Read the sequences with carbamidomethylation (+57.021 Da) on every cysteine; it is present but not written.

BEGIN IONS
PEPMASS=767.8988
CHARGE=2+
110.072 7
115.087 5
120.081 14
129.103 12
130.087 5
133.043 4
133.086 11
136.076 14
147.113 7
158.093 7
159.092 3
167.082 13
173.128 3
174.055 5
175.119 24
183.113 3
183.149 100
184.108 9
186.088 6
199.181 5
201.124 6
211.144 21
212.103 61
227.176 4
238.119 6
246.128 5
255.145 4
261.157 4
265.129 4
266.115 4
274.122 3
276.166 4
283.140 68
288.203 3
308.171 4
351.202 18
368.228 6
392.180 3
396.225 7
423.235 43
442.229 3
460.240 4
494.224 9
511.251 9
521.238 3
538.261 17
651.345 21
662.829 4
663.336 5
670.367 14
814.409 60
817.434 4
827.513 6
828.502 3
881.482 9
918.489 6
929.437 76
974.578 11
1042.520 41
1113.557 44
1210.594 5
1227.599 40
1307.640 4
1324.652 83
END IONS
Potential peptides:
1) PIPNALDYIDFTR (confident, 99%)
Chemical formula: C71H107N17O21
Precursor error: +0.2 ppm
Precursor neutral mass: 1533.783 Da
Identified fragments: y1 at 175.119; y2 at 276.166; y3 at 423.235; y4 at 538.261; y5 at 651.345; y6 at 814.409; y7 at 929.437; y8 at 1042.520; y9 at 1113.557; y10 at 1227.599; y11 at 1324.652; y11 2+ at 662.829; b2 at 211.144; y1-NH3 at 158.093; y4-NH3 at 521.238; a2 at 183.149; internal PN-CO at 184.108; internal NA at 186.088; internal PN at 212.103; internal PNA at 283.140; internal LDY at 392.180; internal IPNA at 396.225; internal PNALD at 511.251; imm F at 120.081; imm Y at 136.076; y11 2+ iso1 at 663.336

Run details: Species listed for the study: Spodoptera frugiperda and Trichoplusia ni. Recorded for this sample: strain: Sf21; material: cells; extract: tryptic peptides, high pH reversed-phase prefractionated; method: MaxQuant Andromeda peak list, HCD FTMS. The digesting enzyme was trypsin. The peak lists were processed by MaxQuant, which moves fragments of known charge to their 1+ m/z.